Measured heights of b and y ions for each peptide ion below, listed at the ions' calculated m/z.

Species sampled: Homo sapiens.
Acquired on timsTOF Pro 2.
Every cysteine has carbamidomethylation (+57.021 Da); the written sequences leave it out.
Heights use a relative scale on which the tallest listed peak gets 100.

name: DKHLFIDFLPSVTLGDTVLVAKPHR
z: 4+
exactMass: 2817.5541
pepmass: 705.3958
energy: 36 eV
msms:
- mass: 409.231
  rel_int: 89.21
  ann: "y3"
- mass: 510.819
  rel_int: 36.91
  ann: "y9++"
- mass: 537.326
  rel_int: 47.68
  ann: "y4"
- mass: 707.431
  rel_int: 36.91
  ann: "y6"
- mass: 796.960
  rel_int: 87.70
  ann: "y15++"
- mass: 820.515
  rel_int: 39.99
  ann: "y7"
- mass: 842.459
  rel_int: 15.38
  ann: "b15++"
- mass: 899.972
  rel_int: 18.46
  ann: "b16++"
- mass: 1016.520
  rel_int: 100.00
  ann: "b8"
- mass: 1020.631
  rel_int: 35.38
  ann: "y9"
- mass: 1192.680
  rel_int: 70.75
  ann: "y11"

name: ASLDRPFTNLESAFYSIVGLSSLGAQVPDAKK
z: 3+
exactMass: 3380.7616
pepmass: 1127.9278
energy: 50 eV
msms:
- mass: 346.245
  rel_int: 30.86
  ann: "y3"
- mass: 461.272
  rel_int: 10.64
  ann: "y4"
- mass: 543.289
  rel_int: 45.75
  ann: "b5"
- mass: 558.296
  rel_int: 45.75
  ann: "b10++"
- mass: 558.325
  rel_int: 58.50
  ann: "y5"
- mass: 600.833
  rel_int: 22.34
  ann: "y12++"
- mass: 657.375
  rel_int: 10.64
  ann: "y13++"
- mass: 657.393
  rel_int: 26.59
  ann: "y6"
- mass: 666.333
  rel_int: 62.74
  ann: "b12++"
- mass: 685.886
  rel_int: 59.57
  ann: "y14++"
- mass: 701.852
  rel_int: 74.46
  ann: "b13++"
- mass: 735.420
  rel_int: 31.91
  ann: "y15++"
- mass: 775.386
  rel_int: 75.54
  ann: "b14++"
- mass: 785.452
  rel_int: 23.40
  ann: "y7"
- mass: 791.962
  rel_int: 42.55
  ann: "y16++"
- mass: 856.489
  rel_int: 25.54
  ann: "y8"
- mass: 856.918
  rel_int: 13.83
  ann: "b15++"
- mass: 888.457
  rel_int: 27.66
  ann: "b8"
- mass: 900.434
  rel_int: 64.89
  ann: "b16++"
- mass: 913.510
  rel_int: 39.36
  ann: "y9"
- mass: 917.009
  rel_int: 100.00
  ann: "y18++"
- mass: 1002.500
  rel_int: 11.70
  ann: "b9"
- mass: 1026.594
  rel_int: 22.34
  ann: "y10"
- mass: 1035.021
  rel_int: 40.43
  ann: "b19++"
- mass: 1091.563
  rel_int: 36.18
  ann: "b20++"
- mass: 1113.626
  rel_int: 22.34
  ann: "y11"
- mass: 1200.658
  rel_int: 67.04
  ann: "y12"
- mass: 1244.627
  rel_int: 24.46
  ann: "b11"
- mass: 1263.647
  rel_int: 24.46
  ann: "b24++"
- mass: 1299.166
  rel_int: 41.48
  ann: "b25++"
- mass: 1313.742
  rel_int: 10.64
  ann: "y13"
- mass: 1363.195
  rel_int: 11.70
  ann: "b26++"
- mass: 1370.764
  rel_int: 51.07
  ann: "y14"
- mass: 1371.721
  rel_int: 53.17
  ann: "y26++"
- mass: 1402.696
  rel_int: 26.59
  ann: "b13"
- mass: 1412.729
  rel_int: 21.28
  ann: "b27++"
- mass: 1420.247
  rel_int: 55.32
  ann: "y27++"
- mass: 1469.832
  rel_int: 38.31
  ann: "y15"
- mass: 1549.765
  rel_int: 38.31
  ann: "b14"

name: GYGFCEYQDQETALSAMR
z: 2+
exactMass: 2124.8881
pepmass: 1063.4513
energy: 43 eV
msms:
- mass: 278.114
  rel_int: 100.00
  ann: "b3"
- mass: 306.159
  rel_int: 41.28
  ann: "y2"
- mass: 377.197
  rel_int: 32.10
  ann: "y3"
- mass: 425.182
  rel_int: 43.12
  ann: "b4"
- mass: 464.229
  rel_int: 49.54
  ann: "y4"
- mass: 577.313
  rel_int: 32.10
  ann: "y5"
- mass: 585.213
  rel_int: 54.15
  ann: "b5"
- mass: 648.350
  rel_int: 21.11
  ann: "y6"
- mass: 714.255
  rel_int: 27.51
  ann: "b6"
- mass: 749.397
  rel_int: 50.44
  ann: "y7"
- mass: 877.319
  rel_int: 10.09
  ann: "b7"
- mass: 878.440
  rel_int: 23.85
  ann: "y8"
- mass: 1005.377
  rel_int: 11.01
  ann: "b8"
- mass: 1120.404
  rel_int: 9.17
  ann: "b9"
- mass: 1121.526
  rel_int: 64.21
  ann: "y10"
- mass: 1248.463
  rel_int: 9.17
  ann: "b10"
- mass: 1249.584
  rel_int: 10.09
  ann: "y11"
- mass: 1377.505
  rel_int: 22.02
  ann: "b11"
- mass: 1412.647
  rel_int: 27.51
  ann: "y12"
- mass: 1541.690
  rel_int: 26.61
  ann: "y13"
- mass: 1662.674
  rel_int: 40.36
  ann: "b14"

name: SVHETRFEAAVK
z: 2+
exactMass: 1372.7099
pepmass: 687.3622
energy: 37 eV
msms:
- mass: 246.181
  rel_int: 39.36
  ann: "y2"
- mass: 317.218
  rel_int: 73.78
  ann: "y3"
- mass: 324.167
  rel_int: 21.31
  ann: "b3"
- mass: 388.255
  rel_int: 47.53
  ann: "y4"
- mass: 517.298
  rel_int: 16.39
  ann: "y5"
- mass: 710.358
  rel_int: 100.00
  ann: "b6"
- mass: 857.426
  rel_int: 73.78
  ann: "b7"
- mass: 921.515
  rel_int: 52.44
  ann: "y8"
- mass: 1050.558
  rel_int: 36.06
  ann: "y9"
- mass: 1057.506
  rel_int: 91.80
  ann: "b9"
- mass: 1128.543
  rel_int: 95.07
  ann: "b10"
- mass: 1227.612
  rel_int: 16.39
  ann: "b11"

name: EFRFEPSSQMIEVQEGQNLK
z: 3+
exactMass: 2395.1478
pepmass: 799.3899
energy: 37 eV
msms:
- mass: 374.240
  rel_int: 100.00
  ann: "y3"
- mass: 433.219
  rel_int: 19.10
  ann: "b3"
- mass: 447.211
  rel_int: 14.01
  ann: "b7++"
- mass: 458.248
  rel_int: 54.15
  ann: "y8++"
- mass: 490.727
  rel_int: 29.30
  ann: "b8++"
- mass: 502.298
  rel_int: 31.20
  ann: "y4"
- mass: 522.770
  rel_int: 7.01
  ann: "y9++"
- mass: 554.757
  rel_int: 57.96
  ann: "b9++"
- mass: 559.320
  rel_int: 48.41
  ann: "y5"
- mass: 580.288
  rel_int: 34.40
  ann: "b4"
- mass: 620.277
  rel_int: 52.88
  ann: "b10++"
- mass: 644.832
  rel_int: 58.59
  ann: "y11++"
- mass: 676.819
  rel_int: 55.42
  ann: "b11++"
- mass: 688.362
  rel_int: 87.26
  ann: "y6"
- mass: 709.330
  rel_int: 49.05
  ann: "b5"
- mass: 741.340
  rel_int: 6.37
  ann: "b12++"
- mass: 806.383
  rel_int: 26.12
  ann: "b6"
- mass: 816.421
  rel_int: 82.81
  ann: "y7"
- mass: 893.415
  rel_int: 6.37
  ann: "b7"
- mass: 915.489
  rel_int: 24.21
  ann: "y8"
- mass: 919.425
  rel_int: 24.84
  ann: "b15++"
- mass: 980.447
  rel_int: 27.39
  ann: "b8"
- mass: 1044.532
  rel_int: 36.30
  ann: "y9"
- mass: 1108.506
  rel_int: 50.34
  ann: "b9"
- mass: 1157.616
  rel_int: 33.76
  ann: "y10"
- mass: 1239.546
  rel_int: 31.84
  ann: "b10"
- mass: 1288.657
  rel_int: 6.37
  ann: "y11"
- mass: 1352.630
  rel_int: 30.57
  ann: "b11"
- mass: 1481.673
  rel_int: 23.57
  ann: "b12"
- mass: 1580.741
  rel_int: 6.37
  ann: "b13"